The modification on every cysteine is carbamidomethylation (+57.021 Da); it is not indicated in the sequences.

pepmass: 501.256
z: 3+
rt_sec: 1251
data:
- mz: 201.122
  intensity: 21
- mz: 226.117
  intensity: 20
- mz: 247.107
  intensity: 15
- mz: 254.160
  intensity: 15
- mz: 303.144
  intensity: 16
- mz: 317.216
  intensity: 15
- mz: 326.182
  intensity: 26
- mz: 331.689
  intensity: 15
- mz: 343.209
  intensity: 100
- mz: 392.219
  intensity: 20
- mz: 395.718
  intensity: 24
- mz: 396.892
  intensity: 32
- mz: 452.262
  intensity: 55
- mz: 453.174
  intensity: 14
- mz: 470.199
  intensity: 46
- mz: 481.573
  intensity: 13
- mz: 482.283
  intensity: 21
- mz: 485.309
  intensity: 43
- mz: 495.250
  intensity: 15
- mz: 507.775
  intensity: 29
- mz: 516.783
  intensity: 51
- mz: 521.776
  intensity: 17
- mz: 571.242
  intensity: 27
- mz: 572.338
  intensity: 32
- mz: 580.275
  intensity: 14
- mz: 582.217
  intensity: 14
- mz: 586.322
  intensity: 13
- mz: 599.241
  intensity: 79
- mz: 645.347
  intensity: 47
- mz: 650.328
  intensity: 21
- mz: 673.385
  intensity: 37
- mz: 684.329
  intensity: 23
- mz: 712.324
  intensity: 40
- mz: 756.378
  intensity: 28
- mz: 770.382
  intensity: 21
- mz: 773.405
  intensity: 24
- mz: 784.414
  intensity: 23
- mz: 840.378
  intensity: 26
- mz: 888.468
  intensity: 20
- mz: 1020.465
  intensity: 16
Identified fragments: 343.209 is y(3); 331.689 is y(5)++; 395.718 is y(6)++; 452.262 is y(7)++; 516.783 is y(8)++; 396.892 is y(9)+++; 470.199 is b(4); 599.241 is b(5); 712.324 is b(6); 840.378 is b(7); 580.275 is b(9)++; 326.182 is y(3)-NH3; 482.283 is y(4)-NH3; 645.347 is y(5)-NH3; 773.405 is y(6)-NH3; 507.775 is y(8)-H2O++; 586.322 is y(9)-NH3++; 453.174 is b(4)-NH3; 582.217 is b(5)-NH3; 571.242 is a(5); 684.329 is a(6); 495.250 is precursor-H2O+++; 254.160 is int(RP)
Candidates, best first:
- (pyro)-QSDREIQYRPAR [0.90]
Modifications: cyclisation to pyroglutamate on the N-terminus; Chemical formula: C63H100N22O21; Explained intensity: 67%; Backbone bonds with an ion: 6 of 11; Observed mass: 1500.746 Da; Residues whose order the peaks leave open: Q1-D3, Y8-R9, P10-R12

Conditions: The digestion used trypsin. The mass spectrometer used was Q Exactive, with HCD as the fragmentation method.